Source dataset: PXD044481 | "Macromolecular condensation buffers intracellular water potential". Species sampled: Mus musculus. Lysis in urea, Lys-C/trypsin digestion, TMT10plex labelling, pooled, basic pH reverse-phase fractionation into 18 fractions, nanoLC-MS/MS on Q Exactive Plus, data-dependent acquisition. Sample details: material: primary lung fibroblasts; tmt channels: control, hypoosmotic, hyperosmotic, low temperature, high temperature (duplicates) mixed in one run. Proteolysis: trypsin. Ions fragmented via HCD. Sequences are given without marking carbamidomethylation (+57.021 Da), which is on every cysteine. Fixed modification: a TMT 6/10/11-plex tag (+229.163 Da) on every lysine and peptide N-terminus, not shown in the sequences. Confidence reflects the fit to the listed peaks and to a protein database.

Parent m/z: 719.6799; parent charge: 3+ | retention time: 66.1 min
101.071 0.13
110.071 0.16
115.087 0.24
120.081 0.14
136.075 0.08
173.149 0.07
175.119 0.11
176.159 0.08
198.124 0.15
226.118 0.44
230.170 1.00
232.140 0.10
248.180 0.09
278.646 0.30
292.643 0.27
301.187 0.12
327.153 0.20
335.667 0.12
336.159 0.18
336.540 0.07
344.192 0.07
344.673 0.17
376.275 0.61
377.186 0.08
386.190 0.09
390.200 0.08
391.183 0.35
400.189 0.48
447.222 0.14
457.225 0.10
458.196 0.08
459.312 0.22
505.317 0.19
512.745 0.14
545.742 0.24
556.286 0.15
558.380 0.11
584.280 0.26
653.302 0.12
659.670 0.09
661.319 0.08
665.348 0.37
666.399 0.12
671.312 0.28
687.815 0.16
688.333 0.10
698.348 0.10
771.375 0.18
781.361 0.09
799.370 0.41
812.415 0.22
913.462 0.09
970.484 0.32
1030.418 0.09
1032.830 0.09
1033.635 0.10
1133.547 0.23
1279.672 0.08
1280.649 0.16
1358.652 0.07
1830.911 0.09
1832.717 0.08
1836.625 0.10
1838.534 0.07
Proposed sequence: CGHSQPQYGTFCEK (confidence 0.99)
Mods: only the fixed ones
Formula: C87[13C]8H143N23[15N]2O28S2
Error: -0.3 ppm
Matched intensity: 66%
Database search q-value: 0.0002
Protein match: N-sulfoglucosamine sulfohydrolase (Sgsh, Q9JHK6)
Order taken from the database: P6-Q7
Assignments:
immonium Q 101.07
immonium H 110.07
immonium F 120.08
immonium Y 136.08
internal-QP-CO 198.12
internal-QP 226.12
cleaved tag 230.17
b3(2+) 292.64
b4-H2O(2+) 327.15
b4(2+) 336.16
y1 376.28
b1 390.20
b5-H2O(2+) 391.18
b5(2+) 400.19
b2 447.22
y2 505.32
b7(2+) 512.75
a3 556.29
b3 584.28
b4-H2O 653.30
y3 665.35
b4 671.31
a5 771.38
b5-H2O 781.36
b5 799.37
y4 812.42
y5 913.46
y6 970.48
y7 1133.55
y9 1358.65